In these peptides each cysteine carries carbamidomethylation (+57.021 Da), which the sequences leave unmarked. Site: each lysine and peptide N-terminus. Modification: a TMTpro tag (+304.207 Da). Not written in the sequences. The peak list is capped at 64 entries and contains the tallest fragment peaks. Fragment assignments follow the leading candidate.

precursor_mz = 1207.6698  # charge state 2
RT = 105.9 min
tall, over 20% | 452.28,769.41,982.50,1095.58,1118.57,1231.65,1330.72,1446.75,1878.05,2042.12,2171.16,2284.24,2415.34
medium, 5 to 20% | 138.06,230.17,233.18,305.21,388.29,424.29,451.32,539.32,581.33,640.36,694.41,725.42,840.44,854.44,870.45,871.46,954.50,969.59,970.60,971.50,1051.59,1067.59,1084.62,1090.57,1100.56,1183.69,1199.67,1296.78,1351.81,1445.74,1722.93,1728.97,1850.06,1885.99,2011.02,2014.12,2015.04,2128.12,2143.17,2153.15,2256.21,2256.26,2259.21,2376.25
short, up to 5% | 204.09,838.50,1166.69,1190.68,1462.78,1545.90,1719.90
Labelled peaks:
305.21	tag ion
424.29	a1
452.28	b1
539.32	b2
640.36	b3
725.42	KYE internal
769.41	b4
838.50	KYEI internal
840.44	DKYE internal
870.45	b5
969.59	y5
971.50	b6
1067.59	y6-NH3
1084.62	y6
1090.57	a7
1100.56	b7-H2O
1118.57	b7
1183.69	y7
1231.65	b8
1296.78	y8
1330.72	b9
1445.74	b10
1850.06	a11
1878.05	b11
Likeliest peptide: FSTETTFLVDKYEIL
How sure: high, 99%
PTMs: only the fixed ones
Formula: C101[13C]14H178N18[15N]4O33
Calculated mass: 2413.3278 Da
Matched intensity: 37%
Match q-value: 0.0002
Source protein: Coatomer subunit delta (Arcn1, Q66H80)
Location: 497-511

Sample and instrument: This sample is of Rattus norvegicus origin. The sample: material: hippocampus; time: young adult (8 weeks old at start); tmt mix: ethanol gavage and water gavage rats; fraction: 6. Cleaved with trypsin. Acquired on Q Exactive HF.